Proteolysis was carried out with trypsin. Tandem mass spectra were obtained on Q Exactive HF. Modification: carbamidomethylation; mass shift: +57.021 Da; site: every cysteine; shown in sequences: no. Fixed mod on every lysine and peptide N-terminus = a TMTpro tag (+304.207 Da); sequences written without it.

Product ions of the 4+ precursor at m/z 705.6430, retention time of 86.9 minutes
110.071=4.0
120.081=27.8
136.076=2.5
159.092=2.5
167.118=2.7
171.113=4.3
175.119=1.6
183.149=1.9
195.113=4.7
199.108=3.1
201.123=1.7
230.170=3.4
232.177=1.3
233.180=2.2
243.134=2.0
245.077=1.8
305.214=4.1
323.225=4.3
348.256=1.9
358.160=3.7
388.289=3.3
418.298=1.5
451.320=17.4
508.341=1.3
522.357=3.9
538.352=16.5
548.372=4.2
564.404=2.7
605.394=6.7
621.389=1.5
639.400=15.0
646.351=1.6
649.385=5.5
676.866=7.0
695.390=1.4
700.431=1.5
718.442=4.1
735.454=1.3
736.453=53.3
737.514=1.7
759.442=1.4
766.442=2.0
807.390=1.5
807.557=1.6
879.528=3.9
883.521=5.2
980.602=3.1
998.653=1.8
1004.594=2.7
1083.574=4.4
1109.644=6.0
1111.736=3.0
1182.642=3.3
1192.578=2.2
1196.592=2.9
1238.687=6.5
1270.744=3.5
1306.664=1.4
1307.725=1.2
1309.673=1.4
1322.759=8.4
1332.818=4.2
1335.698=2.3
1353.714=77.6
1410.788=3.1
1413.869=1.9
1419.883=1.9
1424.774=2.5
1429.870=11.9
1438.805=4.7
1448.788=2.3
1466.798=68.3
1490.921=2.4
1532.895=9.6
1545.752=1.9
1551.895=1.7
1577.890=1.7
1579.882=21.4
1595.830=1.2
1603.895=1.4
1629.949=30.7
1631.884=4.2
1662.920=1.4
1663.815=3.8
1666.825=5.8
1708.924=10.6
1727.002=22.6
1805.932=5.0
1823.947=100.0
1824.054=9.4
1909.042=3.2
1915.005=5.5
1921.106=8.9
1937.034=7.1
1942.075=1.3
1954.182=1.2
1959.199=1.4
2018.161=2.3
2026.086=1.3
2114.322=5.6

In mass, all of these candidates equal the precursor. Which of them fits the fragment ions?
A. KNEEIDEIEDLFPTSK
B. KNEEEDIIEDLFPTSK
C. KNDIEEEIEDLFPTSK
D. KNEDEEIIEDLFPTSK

KNEEEDIIEDLFPTSK (B).

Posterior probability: 99%
Assigned peaks:
| m/z | ion |
|---|---|
| 451.320 | y1 |
| 538.352 | y2 |
| 639.400 | y3 |
| 736.453 | y4 |
| 883.521 | y5 |
| 737.514 | b1 |
| 980.602 | b3 |
| 1109.644 | b4 |
| 1238.687 | b5 |
| 1353.714 | b6 |
| 1466.798 | b7 |
| 1579.882 | b8 |
| 1708.924 | b9 |
| 1823.947 | b10 |
| 1937.034 | b11 |
| 621.389 | y3-H2O |
| 718.442 | y4-H2O |
| 1335.698 | b6-H2O |
| 1448.788 | b7-H2O |
| 1805.932 | b10-H2O |
| 1438.805 | a7 |
| 1551.895 | a8 |
| 1909.042 | a11 |
| 171.113 | int(PT-CO) |
| 199.108 | int(PT) |
| 243.134 | int(IE) |
| 245.077 | int(ED) |
| 358.160 | int(EDI) |
| 120.081 | imm F |
| 305.214 | cleaved tag |